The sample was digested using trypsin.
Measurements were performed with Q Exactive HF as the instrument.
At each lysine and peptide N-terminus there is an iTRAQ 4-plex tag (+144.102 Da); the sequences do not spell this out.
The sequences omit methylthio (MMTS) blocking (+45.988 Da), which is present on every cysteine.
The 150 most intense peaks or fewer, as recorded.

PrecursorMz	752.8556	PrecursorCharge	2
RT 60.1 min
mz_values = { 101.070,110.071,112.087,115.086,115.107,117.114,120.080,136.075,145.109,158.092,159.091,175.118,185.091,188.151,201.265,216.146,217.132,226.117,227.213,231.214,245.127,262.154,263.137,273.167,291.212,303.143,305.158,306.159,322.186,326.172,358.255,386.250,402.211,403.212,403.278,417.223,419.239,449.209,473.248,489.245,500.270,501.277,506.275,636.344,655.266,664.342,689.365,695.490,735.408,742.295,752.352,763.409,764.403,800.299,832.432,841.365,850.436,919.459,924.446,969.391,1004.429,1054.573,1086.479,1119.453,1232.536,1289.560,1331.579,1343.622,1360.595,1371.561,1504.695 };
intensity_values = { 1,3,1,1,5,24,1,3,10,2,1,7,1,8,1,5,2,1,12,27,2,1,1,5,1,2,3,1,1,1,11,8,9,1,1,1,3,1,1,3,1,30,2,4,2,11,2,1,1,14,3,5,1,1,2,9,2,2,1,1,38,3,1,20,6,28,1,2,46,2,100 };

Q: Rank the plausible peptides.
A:
#1 AGLDYVSCSPFR | almost certain, 99%

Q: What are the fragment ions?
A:
112.087,R-NH3 immonium
115.107,tag reporter
117.114,tag reporter
120.080,F immonium
136.075,Y immonium
145.109,whole tag
158.092,y1-NH3
175.118,y1
185.091,int. SP
188.151,a1
216.146,b1
217.132,int. PF-CO
245.127,int. PF
263.137,int. YV
273.167,b2
305.158,y2-NH3
306.159,y2-NH3 13C
322.186,y2
358.255,a3
386.250,b3
402.211,y3-NH3
403.212,y3-NH3 13C
419.239,y3
489.245,y4-NH3
501.277,b4
506.275,y4
636.344,a5
655.266,y5
664.342,b5
735.408,a6
742.295,y6
763.409,b6
832.432,b7-H2O
841.365,y7
850.436,b7
1004.429,y8
1086.479,b9
1119.453,y9
1232.536,y10
1289.560,y11
1504.695,p

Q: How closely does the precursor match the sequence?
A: Theoretical m/z = 752.8559, thus error = -0.4 ppm.

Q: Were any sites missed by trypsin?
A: No missed cleavages.

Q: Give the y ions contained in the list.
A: y1, y2, y3, y4, y5, y6, y7, y8, y9, y10 and y11.

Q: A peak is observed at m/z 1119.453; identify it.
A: The ion at m/z 1119.453 is y9, corresponding to the last 9 residues (DYVSCSPFR), charge 1+.